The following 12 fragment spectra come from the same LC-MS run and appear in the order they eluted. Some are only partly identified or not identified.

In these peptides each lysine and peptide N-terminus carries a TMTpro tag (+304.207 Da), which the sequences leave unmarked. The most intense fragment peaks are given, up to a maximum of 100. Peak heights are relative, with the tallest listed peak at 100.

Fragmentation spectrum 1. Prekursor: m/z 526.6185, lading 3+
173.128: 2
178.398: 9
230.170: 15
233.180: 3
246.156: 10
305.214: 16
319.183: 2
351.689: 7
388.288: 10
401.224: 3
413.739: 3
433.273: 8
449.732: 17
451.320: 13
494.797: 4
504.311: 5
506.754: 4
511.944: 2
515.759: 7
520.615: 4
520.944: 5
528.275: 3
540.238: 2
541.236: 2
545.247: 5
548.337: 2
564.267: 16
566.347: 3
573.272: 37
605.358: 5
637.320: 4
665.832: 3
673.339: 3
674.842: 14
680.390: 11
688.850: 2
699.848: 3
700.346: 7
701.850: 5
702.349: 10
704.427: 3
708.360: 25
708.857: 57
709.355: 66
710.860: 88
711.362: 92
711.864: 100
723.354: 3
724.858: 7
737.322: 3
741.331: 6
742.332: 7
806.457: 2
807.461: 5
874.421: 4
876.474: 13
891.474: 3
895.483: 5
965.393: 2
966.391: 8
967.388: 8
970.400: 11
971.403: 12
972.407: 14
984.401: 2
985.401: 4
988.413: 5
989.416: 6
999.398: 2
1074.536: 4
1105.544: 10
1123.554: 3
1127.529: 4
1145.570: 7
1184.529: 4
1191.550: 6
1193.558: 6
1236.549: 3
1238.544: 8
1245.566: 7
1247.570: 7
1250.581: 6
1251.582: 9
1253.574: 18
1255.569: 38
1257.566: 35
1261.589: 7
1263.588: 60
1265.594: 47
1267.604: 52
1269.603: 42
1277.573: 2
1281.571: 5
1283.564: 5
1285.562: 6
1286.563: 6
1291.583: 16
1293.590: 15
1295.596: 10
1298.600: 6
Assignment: QATVGDNDK + a sodium ion in place of a proton (+21.982 Da) (site open) - 0.40; else none of these - 0.60
Peak assignments: 451.320 (y1); 566.347 (y2); 680.390 (y3); 874.421 (y5); 1074.536 (y7); 1145.570 (y8); 433.273 (b1); 504.311 (b2); 605.358 (b3); 704.427 (b4); 1127.529 (b8); 548.337 (y2-H2O); 520.615 (prec-H2O(3+)); 520.944 (prec-NH3(3+)); 305.214 (cleaved tag)

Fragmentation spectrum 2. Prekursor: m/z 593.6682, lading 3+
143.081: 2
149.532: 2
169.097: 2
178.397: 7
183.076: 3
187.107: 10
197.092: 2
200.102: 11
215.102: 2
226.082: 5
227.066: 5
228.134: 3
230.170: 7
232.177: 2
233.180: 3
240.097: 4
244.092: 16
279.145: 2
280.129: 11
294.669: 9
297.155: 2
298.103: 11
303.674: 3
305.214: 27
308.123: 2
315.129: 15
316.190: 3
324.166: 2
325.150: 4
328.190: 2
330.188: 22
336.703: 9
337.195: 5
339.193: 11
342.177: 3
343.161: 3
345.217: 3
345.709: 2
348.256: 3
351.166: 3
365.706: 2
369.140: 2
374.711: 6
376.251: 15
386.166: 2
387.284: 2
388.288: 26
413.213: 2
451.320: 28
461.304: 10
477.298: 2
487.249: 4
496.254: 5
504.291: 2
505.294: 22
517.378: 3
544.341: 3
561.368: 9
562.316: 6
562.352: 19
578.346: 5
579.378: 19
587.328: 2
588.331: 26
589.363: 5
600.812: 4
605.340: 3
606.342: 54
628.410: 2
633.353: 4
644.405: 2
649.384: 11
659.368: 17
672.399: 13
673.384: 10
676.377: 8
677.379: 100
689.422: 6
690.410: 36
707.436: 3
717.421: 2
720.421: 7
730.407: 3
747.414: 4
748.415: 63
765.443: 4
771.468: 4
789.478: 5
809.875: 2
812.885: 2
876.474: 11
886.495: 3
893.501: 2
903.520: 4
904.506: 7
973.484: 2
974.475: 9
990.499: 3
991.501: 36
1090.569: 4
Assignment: unidentified

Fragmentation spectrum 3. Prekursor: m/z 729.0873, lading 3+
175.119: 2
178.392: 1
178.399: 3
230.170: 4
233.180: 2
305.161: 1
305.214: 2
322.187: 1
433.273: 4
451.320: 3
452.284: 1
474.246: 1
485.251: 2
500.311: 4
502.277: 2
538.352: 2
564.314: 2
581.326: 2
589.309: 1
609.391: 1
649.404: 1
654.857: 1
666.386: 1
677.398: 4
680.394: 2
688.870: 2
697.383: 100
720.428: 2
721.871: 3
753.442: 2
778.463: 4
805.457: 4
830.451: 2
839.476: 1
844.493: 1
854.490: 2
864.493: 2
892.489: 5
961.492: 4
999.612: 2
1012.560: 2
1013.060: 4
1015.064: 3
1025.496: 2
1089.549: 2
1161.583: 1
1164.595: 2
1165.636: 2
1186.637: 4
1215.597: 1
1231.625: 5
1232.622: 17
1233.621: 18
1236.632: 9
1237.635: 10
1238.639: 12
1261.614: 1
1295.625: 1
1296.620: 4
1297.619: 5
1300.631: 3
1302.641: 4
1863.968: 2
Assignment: FKN[Deamidated]GFQTGSASK - 0.80; else none of these - 0.20
Peak assignments: 451.320 (y1); 538.352 (y2); 609.391 (y3); 753.442 (y5); 854.490 (y6); 1186.637 (y9); 452.284 (b1); 999.612 (b3); 500.311 (b3(2+)); 666.386 (b6(2+)); 305.214 (cleaved tag)

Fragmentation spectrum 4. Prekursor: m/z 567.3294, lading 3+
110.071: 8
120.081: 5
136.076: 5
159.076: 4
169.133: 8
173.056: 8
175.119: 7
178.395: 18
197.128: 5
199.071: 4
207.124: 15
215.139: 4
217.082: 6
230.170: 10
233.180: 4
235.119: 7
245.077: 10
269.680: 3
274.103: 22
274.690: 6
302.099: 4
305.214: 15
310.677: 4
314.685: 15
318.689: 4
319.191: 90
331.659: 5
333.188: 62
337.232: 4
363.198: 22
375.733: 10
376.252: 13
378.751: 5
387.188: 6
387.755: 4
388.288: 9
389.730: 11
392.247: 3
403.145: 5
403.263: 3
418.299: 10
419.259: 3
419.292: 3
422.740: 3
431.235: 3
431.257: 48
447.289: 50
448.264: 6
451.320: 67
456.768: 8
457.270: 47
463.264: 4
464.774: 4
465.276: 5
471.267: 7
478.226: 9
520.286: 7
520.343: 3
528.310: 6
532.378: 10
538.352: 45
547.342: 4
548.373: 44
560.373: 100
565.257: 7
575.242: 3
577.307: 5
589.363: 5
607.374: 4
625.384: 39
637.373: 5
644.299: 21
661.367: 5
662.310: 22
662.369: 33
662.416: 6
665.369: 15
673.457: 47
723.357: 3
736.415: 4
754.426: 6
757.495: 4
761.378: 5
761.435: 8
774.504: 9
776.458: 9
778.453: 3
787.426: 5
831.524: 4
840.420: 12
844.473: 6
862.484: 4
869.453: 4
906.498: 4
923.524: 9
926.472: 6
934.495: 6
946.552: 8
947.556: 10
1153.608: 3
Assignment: AAILTGDESSK - 0.99
Formula: C61[13C]14H128N14[15N]4O25
Precursor error: +0.9 ppm
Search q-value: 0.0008
Peak assignments: 451.320 (y1); 538.352 (y2); 269.680 (y2(2+)); 625.384 (y3); 754.426 (y4); 869.453 (y5); 926.472 (y6); 376.252 (b1); 447.289 (b2); 560.373 (b3); 673.457 (b4); 774.504 (b5); 831.524 (b6); 946.552 (b7); 520.343 (y2-H2O); 607.374 (y3-H2O); 736.415 (y4-H2O); 419.292 (a2); 532.378 (a3); 274.103 (int TGD); 302.099 (int GDE); 387.188 (int LTGD); 403.145 (int TGDE); 305.214 (cleaved tag)

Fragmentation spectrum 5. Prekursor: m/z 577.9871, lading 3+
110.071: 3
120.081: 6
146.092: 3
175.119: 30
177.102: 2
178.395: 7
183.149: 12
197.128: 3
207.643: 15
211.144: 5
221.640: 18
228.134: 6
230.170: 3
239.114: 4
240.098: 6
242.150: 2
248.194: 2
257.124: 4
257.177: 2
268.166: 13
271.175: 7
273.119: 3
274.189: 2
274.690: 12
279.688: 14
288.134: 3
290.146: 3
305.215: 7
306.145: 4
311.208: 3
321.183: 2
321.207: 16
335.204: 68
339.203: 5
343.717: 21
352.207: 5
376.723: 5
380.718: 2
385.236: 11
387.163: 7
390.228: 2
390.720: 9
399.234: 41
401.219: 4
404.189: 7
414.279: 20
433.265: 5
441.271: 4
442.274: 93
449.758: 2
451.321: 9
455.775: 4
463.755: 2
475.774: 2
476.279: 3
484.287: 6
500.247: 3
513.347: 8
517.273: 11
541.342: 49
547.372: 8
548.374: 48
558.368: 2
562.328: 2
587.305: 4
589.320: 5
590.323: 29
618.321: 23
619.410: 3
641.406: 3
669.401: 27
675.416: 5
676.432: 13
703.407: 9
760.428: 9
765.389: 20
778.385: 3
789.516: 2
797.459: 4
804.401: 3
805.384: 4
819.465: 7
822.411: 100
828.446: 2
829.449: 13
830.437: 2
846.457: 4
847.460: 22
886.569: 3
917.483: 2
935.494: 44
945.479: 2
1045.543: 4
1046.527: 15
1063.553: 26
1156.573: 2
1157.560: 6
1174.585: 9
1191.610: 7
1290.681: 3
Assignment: HVQQLGFTLNDR - 0.99
Formula: C70[13C]7H123N21[15N]2O22
Precursor error: +0.4 ppm
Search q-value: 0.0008
Protein: GrpE protein homolog, mitochondrial (MGE1, P38523)
Organism: Saccharomyces cerevisiae
Peak assignments: 175.119 (y1); 290.146 (y2); 404.189 (y3); 517.273 (y4); 618.321 (y5); 765.389 (y6); 822.411 (y7); 935.494 (y8); 1063.553 (y9); 1191.610 (y10); 1290.681 (y11); 442.274 (b1); 221.640 (b1(2+)); 541.342 (b2); 271.175 (b2(2+)); 669.401 (b3); 335.204 (b3(2+)); 797.459 (b4); 399.234 (b4(2+)); 455.775 (b5(2+)); 484.287 (b6(2+)); 273.119 (y2-NH3); 387.163 (y3-NH3); 500.247 (y4-NH3); 804.401 (y7-H2O); 805.384 (y7-NH3); 917.483 (y8-H2O); 1045.543 (y9-H2O); 1046.527 (y9-NH3); 1174.585 (y10-NH3); 587.305 (y10-H2O(2+)); 390.228 (b4-H2O(2+)); 390.720 (b4-NH3(2+)); 475.774 (b6-NH3(2+)); 414.279 (a1); 513.347 (a2); 641.406 (a3); 228.134 (int VQ); 242.150 (int QL); 257.124 (int QQ); 288.134 (int GFT-H2O); 306.145 (int GFT); 110.071 (immonium H); 120.081 (immonium F); 305.215 (cleaved tag)

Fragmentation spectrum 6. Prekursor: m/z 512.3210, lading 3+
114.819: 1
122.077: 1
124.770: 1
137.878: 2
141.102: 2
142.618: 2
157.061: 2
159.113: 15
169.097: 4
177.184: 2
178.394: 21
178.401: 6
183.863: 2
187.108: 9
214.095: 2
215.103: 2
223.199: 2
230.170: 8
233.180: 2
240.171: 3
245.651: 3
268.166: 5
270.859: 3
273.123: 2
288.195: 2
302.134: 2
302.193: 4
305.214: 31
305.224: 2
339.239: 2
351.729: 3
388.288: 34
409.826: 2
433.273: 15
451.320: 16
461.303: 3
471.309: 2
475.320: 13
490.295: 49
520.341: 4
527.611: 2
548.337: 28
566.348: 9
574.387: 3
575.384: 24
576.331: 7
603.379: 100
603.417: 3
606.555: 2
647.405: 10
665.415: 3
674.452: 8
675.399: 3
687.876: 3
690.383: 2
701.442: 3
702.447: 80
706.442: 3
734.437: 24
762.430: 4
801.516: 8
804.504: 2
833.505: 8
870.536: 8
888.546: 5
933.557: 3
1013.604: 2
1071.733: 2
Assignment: QGLVVSVD[Dehydrated]K - 0.65; else QGLVVS[Dehydrated]VDK - 0.25; else none of these - 0.10
These differ only in where the modification sits.
Protein: Multiprotein-bridging factor 1 (MBF1, O14467)
Organism: Saccharomyces cerevisiae
Peak assignments for the first candidate: 451.320 (y1); 548.337 (y2); 647.405 (y3); 734.437 (y4); 833.505 (y5); 433.273 (b1); 490.295 (b2); 603.379 (b3); 702.447 (b4); 801.516 (b5); 888.546 (b6); 870.536 (b6-H2O); 575.384 (a3); 674.452 (a4); 159.113 (int VS-CO); 169.097 (int VS-H2O); 187.108 (int VS); 305.214 (cleaved tag)

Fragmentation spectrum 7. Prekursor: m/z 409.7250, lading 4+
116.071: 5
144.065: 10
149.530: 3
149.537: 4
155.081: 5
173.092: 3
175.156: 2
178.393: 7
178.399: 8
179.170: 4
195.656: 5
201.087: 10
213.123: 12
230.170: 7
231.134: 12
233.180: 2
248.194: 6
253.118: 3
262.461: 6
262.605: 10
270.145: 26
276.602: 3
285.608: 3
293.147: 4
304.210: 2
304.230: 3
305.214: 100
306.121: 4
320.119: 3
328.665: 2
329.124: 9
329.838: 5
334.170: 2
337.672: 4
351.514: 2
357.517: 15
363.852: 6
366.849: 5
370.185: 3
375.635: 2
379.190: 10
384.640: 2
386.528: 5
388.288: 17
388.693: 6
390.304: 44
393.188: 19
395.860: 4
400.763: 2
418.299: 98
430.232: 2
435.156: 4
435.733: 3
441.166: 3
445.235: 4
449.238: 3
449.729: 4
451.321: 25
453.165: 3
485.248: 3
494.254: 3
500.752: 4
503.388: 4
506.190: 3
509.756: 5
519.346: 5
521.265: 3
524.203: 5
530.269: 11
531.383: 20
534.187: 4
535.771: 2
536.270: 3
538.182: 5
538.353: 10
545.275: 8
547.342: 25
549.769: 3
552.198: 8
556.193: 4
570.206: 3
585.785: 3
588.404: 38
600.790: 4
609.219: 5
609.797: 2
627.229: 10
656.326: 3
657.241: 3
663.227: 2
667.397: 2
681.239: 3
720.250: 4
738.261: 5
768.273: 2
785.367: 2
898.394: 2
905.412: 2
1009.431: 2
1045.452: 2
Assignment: LEAELAESK and a calcium ion in place of two protons (+37.947 Da), position not fixed by the fragments - 0.90
Protein: Tropomyosin-1 (TPM1, P17536)
Organism: Saccharomyces cerevisiae
Peak assignments: 451.321 (y1); 538.353 (y2); 667.397 (y3); 509.756 (y6(2+)); 545.275 (y7(2+)); 609.797 (y8(2+)); 418.299 (b1); 547.342 (b2); 785.367 (b4); 500.752 (y6-H2O(2+)); 536.270 (y7-H2O(2+)); 600.790 (y8-H2O(2+)); 390.304 (a1); 519.346 (a2); 305.214 (cleaved tag)

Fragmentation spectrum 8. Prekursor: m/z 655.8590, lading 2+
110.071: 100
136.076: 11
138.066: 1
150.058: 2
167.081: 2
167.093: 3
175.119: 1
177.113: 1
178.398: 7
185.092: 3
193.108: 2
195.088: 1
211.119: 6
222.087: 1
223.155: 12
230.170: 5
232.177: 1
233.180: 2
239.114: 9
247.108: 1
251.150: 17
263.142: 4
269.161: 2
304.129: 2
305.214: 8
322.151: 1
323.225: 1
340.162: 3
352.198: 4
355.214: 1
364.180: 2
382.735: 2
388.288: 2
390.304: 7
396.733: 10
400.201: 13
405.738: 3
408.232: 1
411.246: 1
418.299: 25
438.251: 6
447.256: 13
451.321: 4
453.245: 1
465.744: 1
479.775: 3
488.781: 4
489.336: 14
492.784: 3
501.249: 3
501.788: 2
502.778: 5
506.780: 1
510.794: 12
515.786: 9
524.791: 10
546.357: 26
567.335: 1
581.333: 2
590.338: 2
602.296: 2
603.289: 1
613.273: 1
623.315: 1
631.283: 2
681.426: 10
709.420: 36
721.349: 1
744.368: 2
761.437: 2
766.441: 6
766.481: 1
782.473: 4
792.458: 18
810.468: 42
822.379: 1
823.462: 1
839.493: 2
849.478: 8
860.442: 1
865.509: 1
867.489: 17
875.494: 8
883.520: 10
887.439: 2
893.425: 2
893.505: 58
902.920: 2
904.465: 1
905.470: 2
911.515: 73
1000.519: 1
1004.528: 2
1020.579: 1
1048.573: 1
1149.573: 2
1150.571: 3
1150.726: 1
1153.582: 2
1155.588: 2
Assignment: IAGYTTHLM - 0.99
Formula: C53[13C]7H96N12[15N]2O16S
Precursor error: +0.7 ppm
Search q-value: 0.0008
Peak assignments: 150.058 (y1); 263.142 (y2); 400.201 (y3); 501.249 (y4); 602.296 (y5); 822.379 (y7); 893.425 (y8); 418.299 (b1); 489.336 (b2); 546.357 (b3); 709.420 (b4); 810.468 (b5); 911.515 (b6); 1048.573 (b7); 524.791 (b7(2+)); 581.333 (b8(2+)); 792.458 (b5-H2O); 893.505 (b6-H2O); 515.786 (b7-H2O(2+)); 390.304 (a1); 681.426 (a4); 782.473 (a5); 883.520 (a6); 1020.579 (a7); 211.119 (int TH-CO); 223.155 (int HL-CO); 239.114 (int TH); 251.150 (int HL); 322.151 (int TTH-H2O); 340.162 (int TTH); 352.198 (int THL); 453.245 (int TTHL); 110.071 (immonium H); 136.076 (immonium Y); 305.214 (cleaved tag)

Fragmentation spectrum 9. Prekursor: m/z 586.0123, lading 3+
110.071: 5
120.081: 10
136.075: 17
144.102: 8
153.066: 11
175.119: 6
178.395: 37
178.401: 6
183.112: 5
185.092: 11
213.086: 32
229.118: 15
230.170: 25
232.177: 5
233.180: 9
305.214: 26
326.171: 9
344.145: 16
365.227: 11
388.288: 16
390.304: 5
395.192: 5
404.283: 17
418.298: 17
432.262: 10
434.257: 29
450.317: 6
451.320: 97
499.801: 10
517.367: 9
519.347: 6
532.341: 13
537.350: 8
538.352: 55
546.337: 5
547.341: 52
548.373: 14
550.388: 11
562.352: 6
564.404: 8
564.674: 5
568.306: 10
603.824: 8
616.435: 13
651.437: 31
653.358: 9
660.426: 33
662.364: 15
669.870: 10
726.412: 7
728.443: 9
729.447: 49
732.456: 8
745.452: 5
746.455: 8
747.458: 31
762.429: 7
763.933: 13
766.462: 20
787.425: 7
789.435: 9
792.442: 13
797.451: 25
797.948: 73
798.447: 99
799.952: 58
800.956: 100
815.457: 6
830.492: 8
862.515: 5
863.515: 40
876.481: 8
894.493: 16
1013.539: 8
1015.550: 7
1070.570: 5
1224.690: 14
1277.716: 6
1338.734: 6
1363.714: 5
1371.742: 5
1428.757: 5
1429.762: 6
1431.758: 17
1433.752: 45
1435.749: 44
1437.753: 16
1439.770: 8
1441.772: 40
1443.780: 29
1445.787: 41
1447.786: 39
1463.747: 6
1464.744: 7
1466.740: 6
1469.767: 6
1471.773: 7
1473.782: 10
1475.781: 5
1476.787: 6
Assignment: no confident match

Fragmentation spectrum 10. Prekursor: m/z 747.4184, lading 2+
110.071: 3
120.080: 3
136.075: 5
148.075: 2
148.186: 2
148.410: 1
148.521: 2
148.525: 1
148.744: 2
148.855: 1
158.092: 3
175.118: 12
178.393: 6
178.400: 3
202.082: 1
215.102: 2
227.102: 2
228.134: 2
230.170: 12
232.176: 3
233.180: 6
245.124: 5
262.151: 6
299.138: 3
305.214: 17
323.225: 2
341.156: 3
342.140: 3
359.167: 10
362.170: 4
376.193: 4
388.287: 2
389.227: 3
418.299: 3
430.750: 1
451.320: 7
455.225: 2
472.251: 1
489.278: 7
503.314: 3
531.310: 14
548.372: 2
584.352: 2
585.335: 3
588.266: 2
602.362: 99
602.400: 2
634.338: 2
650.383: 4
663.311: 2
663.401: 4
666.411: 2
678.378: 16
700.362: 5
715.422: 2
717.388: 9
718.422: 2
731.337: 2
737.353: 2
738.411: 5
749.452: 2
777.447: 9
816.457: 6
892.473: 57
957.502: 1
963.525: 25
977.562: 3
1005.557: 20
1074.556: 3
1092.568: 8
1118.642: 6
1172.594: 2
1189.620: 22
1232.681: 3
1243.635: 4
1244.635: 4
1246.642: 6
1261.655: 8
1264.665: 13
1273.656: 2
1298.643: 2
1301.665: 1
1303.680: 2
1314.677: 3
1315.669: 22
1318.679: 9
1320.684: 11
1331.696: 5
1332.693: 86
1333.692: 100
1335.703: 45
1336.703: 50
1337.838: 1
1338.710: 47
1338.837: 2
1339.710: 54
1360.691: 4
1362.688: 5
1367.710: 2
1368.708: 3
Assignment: PEFVDIINSR - 0.99
Formula: C61[13C]7H109N15[15N]2O20
Precursor error: +0.8 ppm
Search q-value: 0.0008
Protein: Triosephosphate isomerase (TPI1, P00942)
Organism: Saccharomyces cerevisiae
Peak assignments: 175.118 (y1); 262.151 (y2); 376.193 (y3); 489.278 (y4); 602.362 (y5); 717.388 (y6); 816.457 (y7); 963.525 (y8); 1092.568 (y9); 531.310 (b2); 678.378 (b3); 777.447 (b4); 892.473 (b5); 1005.557 (b6); 1118.642 (b7); 1232.681 (b8); 158.092 (y1-NH3); 245.124 (y2-NH3); 359.167 (y3-NH3); 472.251 (y4-NH3); 584.352 (y5-H2O); 585.335 (y5-NH3); 700.362 (y6-NH3); 1074.556 (y9-H2O); 503.314 (a2); 650.383 (a3); 749.452 (a4); 977.562 (a6); 738.411 (prec-H2O(2+)); 362.170 (int FVD); 120.080 (immonium F); 305.214 (cleaved tag)

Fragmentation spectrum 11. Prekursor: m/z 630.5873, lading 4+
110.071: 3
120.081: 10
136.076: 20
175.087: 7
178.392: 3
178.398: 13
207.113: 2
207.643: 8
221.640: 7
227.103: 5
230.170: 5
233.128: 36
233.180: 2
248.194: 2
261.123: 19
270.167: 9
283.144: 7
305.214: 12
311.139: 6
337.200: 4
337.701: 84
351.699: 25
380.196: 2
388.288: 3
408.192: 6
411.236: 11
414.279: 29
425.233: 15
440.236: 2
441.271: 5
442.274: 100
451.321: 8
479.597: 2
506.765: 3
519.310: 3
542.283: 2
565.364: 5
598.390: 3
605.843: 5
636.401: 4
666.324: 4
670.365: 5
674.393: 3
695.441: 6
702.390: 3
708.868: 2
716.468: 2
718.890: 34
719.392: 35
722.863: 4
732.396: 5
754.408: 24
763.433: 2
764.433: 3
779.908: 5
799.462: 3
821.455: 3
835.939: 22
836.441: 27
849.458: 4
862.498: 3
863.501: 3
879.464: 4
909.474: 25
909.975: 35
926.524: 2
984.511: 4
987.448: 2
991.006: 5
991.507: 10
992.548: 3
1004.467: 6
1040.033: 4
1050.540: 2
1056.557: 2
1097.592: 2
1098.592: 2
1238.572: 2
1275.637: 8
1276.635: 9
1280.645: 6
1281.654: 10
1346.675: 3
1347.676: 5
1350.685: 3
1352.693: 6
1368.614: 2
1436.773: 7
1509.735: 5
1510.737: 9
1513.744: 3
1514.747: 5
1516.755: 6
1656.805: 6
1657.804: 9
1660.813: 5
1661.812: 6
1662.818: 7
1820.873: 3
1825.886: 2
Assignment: HPYFYAPELLYYANK with a sodium ion in place of a proton (+21.982 Da) (unlocalised) - 0.90
Protein: Albumin (ALB, P02769)
Organism: Bos taurus
Peak assignments: 451.321 (y1); 565.364 (y2); 636.401 (y3); 799.462 (y4); 670.365 (y8(2+)); 1436.773 (y9); 718.890 (y9(2+)); 754.408 (y10(2+)); 835.939 (y11(2+)); 909.474 (y12(2+)); 991.006 (y13(2+)); 442.274 (b1); 221.640 (b1(2+)); 270.167 (b2(2+)); 702.390 (b3); 351.699 (b3(2+)); 849.458 (b4); 425.233 (b4(2+)); 506.765 (b5(2+)); 542.283 (b6(2+)); 666.324 (b8(2+)); 722.863 (b9(2+)); 414.279 (a1); 674.393 (a3); 233.128 (int PY-CO); 261.123 (int PY); 283.144 (int YF-CO); 311.139 (int YF); 408.192 (int PYF); 110.071 (immonium H); 120.081 (immonium F); 136.076 (immonium Y); 305.214 (cleaved tag); 719.392 (y9(2+) iso1); 836.441 (y11(2+) iso1); 909.975 (y12(2+) iso1); 991.507 (y13(2+) iso1)

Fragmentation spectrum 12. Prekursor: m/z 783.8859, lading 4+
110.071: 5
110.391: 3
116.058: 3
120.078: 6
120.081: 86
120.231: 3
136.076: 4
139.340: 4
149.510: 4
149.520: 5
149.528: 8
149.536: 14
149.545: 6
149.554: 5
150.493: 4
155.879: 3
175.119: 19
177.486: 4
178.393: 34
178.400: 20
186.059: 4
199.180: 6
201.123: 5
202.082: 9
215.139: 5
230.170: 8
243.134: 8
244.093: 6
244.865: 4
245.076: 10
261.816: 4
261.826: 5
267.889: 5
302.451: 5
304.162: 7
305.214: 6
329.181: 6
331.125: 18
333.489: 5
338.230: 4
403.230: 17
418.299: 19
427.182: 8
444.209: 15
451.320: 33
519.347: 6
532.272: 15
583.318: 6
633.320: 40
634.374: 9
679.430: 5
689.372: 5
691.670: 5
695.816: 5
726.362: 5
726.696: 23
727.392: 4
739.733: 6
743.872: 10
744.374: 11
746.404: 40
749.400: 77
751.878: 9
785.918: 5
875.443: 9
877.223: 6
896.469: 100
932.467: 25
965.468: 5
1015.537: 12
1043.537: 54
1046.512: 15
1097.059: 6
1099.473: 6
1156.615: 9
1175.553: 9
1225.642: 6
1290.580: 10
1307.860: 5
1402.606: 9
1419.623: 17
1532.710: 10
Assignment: LTDDFFISNELIEDENGELTEVER via the M+1 peak - 0.98
Formula: C130[13C]7H212N30[15N]2O51
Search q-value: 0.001
Protein: Acetyl-CoA carboxylase (ACC1, Q00955)
Organism: Saccharomyces cerevisiae
Peak assignments: 175.119 (y1); 304.162 (y2); 403.230 (y3); 532.272 (y4); 633.320 (y5); 746.404 (y6); 875.443 (y7); 932.467 (y8); 1046.512 (y9); 1175.553 (y10); 1290.580 (y11); 1419.623 (y12); 1532.710 (y13); 418.299 (b1); 519.347 (b2); 634.374 (b3); 749.400 (b4); 896.469 (b5); 1043.537 (b6); 1156.615 (b7); 1402.606 (y12-NH3); 1225.642 (b8-H2O); 1015.537 (a6); 201.123 (int IS); 202.082 (int SN); 215.139 (int LT); 243.134 (int EL); 244.093 (int NE); 245.076 (int ED); 331.125 (int SNE); 444.209 (int ISNE); 120.081 (immonium F); 305.214 (cleaved tag)

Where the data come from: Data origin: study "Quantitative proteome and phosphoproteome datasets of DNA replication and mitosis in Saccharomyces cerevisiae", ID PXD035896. Sample source (organism): Saccharomyces cerevisiae. The study profiles proteome and phosphoproteome changes during S-phase progression and mitotic arrest in budding yeast. Triplicate cultures were synchronized in G1 with alpha factor and released into fresh medium (harvested at 30 and 40 min, early and late S-phase) or into nocodazole (harvested at 90 min, mitotic arrest). Samples were multiplexed with TMT isobaric tags. Sample conditions: strain: W303; material: cells; genotype: wild type; medium: YEPD (yeast extract, peptone, glucose); method: TMT isobaric labelling. The proteins were cleaved with trypsin. Ions fragmented via HCD.